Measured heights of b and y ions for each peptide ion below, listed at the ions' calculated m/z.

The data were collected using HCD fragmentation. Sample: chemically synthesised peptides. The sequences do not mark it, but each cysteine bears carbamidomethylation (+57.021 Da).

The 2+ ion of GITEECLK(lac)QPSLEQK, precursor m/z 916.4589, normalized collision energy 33
147.113:111 y(1),
171.113:110 b(2),
272.160:86 b(3),
275.171:114 y(2),
401.203:36 b(4),
404.214:72 y(3),
517.298:64 y(4),
530.246:20 b(5),
604.330:61 y(5),
690.276:37 b(6),
701.383:999 y(6),
829.441:91 y(7),
1029.557:224 y(8),
1142.642:110 y(9)

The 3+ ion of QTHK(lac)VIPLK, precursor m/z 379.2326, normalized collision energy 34
147.113:999 y(1),
179.128:79 y(3)++,
260.197:436 y(2),
357.250:757 y(3),
367.172:415 b(3),
385.263:319 y(6)++,
470.334:63 y(4),
666.357:86 b(5)

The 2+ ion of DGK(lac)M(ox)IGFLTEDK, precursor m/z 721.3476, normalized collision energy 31
147.113:248 y(1),
262.140:436 y(2),
373.172:999 b(3),
405.206:111 y(7)++,
419.194:14 b(7)++,
492.230:313 y(4),
520.207:228 b(4),
605.314:97 y(5),
633.291:70 b(5),
690.313:20 b(6),
752.383:106 y(6),
809.404:539 y(7),
837.381:11 b(7),
922.488:402 y(8),
1069.523:225 y(9),
1180.555:7 b(10)

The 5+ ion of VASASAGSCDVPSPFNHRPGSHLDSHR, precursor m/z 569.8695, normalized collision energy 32
171.113:167 b(2),
175.119:612 y(1),
258.145:999 b(3),
329.182:480 b(4),
382.694:101 y(6)++,
399.210:177 y(3),
416.214:27 b(5),
544.273:30 b(7),
552.942:967 y(14)+++,
581.952:61 y(15)+++,
614.303:694 y(16)+++,
631.305:85 b(8),
647.326:215 y(17)+++,
649.827:65 y(11)++,
706.848:257 y(12)++,
780.382:132 y(13)++,
791.335:51 b(9),
828.909:42 y(14)++,
851.412:33 y(7),
872.425:562 y(15)++,
906.362:486 b(10),
908.433:793 y(8),
920.951:262 y(16)++,
1161.587:133 y(10)

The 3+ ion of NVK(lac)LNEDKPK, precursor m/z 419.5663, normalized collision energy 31
147.113:335 y(1),
186.634:12 y(3)++,
207.621:9 b(3)++,
214.119:206 b(2),
244.147:153 y(4)++,
244.166:698 y(2),
321.184:17 b(5)++,
365.690:73 y(6)++,
372.261:238 y(3),
414.235:251 b(3),
422.232:215 y(7)++,
487.287:223 y(4),
522.290:999 y(8)++,
527.319:70 b(4),
555.793:9 b(9)++,
571.824:112 y(9)++,
616.330:177 y(5),
730.373:496 y(6),
843.457:273 y(7),
885.431:7 b(7),
1043.573:2 y(8)

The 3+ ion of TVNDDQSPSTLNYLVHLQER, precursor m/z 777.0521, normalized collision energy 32
175.119:753 y(1),
201.123:999 b(2),
304.162:104 y(2),
315.166:93 b(3),
341.685:7 y(5)++,
432.220:283 y(3),
447.761:26 y(7)++,
545.220:79 b(5),
545.304:158 y(4),
586.315:193 y(9)++,
682.363:565 y(5),
736.896:36 y(12)++,
781.432:186 y(6),
785.423:725 y(13)++,
828.939:363 y(14)++,
892.968:17 y(15)++,
894.516:256 y(7),
949.468:22 b(17)++,
1007.995:54 y(17)++,
1013.497:30 b(18)++,
1057.579:60 y(8),
1065.016:83 y(18)++,
1171.622:290 y(9),
1284.706:106 y(10),
1435.634:48 b(13),
1569.838:120 y(13)

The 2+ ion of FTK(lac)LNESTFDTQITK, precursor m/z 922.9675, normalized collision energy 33
147.113:196 y(1),
248.160:379 y(2),
249.123:97 b(2),
361.245:216 y(3),
449.239:665 b(3),
477.251:129 y(8)++,
489.303:125 y(4),
497.248:30 b(8)++,
562.324:105 b(4),
590.351:684 y(5),
705.378:297 y(6),
805.409:88 b(6),
852.446:275 y(7),
953.494:379 y(8),
1040.526:689 y(9),
1169.568:314 y(10),
1283.611:999 y(11),
1396.695:541 y(12),
1596.812:56 y(13)

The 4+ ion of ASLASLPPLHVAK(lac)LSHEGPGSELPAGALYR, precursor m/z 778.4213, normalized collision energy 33
159.076:62 b(2),
175.119:129 y(1),
272.160:205 b(3),
338.182:32 y(2),
343.198:103 b(4),
374.211:365 y(7)++,
430.230:35 b(5),
451.266:35 y(3),
522.303:63 y(4),
543.314:29 b(6),
579.325:243 y(5),
650.362:260 y(6),
747.415:999 y(7),
754.394:26 y(21)+++,
779.454:63 b(15)++,
856.790:651 y(24)+++,
860.499:92 y(8),
894.485:29 y(25)+++,
923.496:30 y(26)+++,
977.505:24 y(18)++,
989.541:60 y(9),
1062.558:78 y(20)++,
1076.573:55 y(10),
1126.089:134 b(22)++,
1131.087:59 y(21)++,
1133.595:38 y(11),
1182.632:73 b(23)++,
1230.648:127 y(12),
1236.156:87 y(23)++,
1284.682:123 y(24)++,
1287.669:200 y(13),
1416.712:75 y(14)

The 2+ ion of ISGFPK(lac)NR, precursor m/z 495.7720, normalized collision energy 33
175.119:56 y(1),
201.123:165 b(2),
258.145:85 b(3),
289.162:30 y(2),
293.669:225 y(4)++,
367.203:31 y(5)++,
405.213:7 b(4),
489.278:46 y(3),
502.266:2 b(5),
586.331:999 y(4),
733.399:61 y(5),
790.421:533 y(6),
877.453:724 y(7)

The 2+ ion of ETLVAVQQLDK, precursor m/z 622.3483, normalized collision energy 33
147.113:235 y(1),
231.098:199 b(2),
262.140:85 y(2),
344.182:141 b(3),
375.224:104 y(3),
443.250:31 b(4),
503.282:145 y(4),
514.287:15 b(5),
631.341:214 y(5),
730.409:385 y(6),
801.446:999 y(7),
900.515:381 y(8),
1013.599:118 y(9)

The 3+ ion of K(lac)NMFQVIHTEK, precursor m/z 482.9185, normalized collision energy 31
147.113:853 y(1),
223.607:75 b(3)++,
257.635:260 y(4)++,
297.141:125 b(4)++,
314.177:227 y(5)++,
315.166:812 b(2),
363.711:23 y(6)++,
377.203:636 y(3),
427.740:16 y(7)++,
446.207:714 b(3),
501.274:416 y(8)++,
514.262:999 y(4),
535.776:26 b(8)++,
566.795:151 y(9)++,
586.300:48 b(9)++,
593.275:369 b(4),
623.816:35 y(10)++,
627.346:586 y(5),
721.334:205 b(5),
726.414:764 y(6),
820.402:65 b(6),
854.473:401 y(7),
1001.541:345 y(8)

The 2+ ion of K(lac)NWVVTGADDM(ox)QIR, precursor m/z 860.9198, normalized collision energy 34
175.119:248 y(1),
288.203:48 y(2),
315.166:999 b(2),
416.262:41 y(3),
501.246:840 b(3),
563.297:141 y(4),
600.314:107 b(4),
678.324:89 y(5),
699.382:19 b(5),
793.351:46 y(6),
864.388:57 y(7),
921.409:279 y(8),
1022.457:493 y(9),
1121.526:551 y(10),
1220.594:255 y(11),
1406.673:120 y(12),
1520.716:17 y(13)

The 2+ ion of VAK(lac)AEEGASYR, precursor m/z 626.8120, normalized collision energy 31
171.113:162 b(2),
175.119:999 y(1),
338.182:21 y(2),
371.229:196 b(3),
425.214:109 y(3),
442.266:63 b(4),
496.251:58 y(4),
539.756:10 b(10)++,
541.759:83 y(9)++,
553.273:348 y(5),
577.278:69 y(10)++,
682.315:325 y(6),
811.358:481 y(7),
882.395:481 y(8),
1078.505:73 b(10),
1082.511:248 y(9),
1153.548:61 y(10)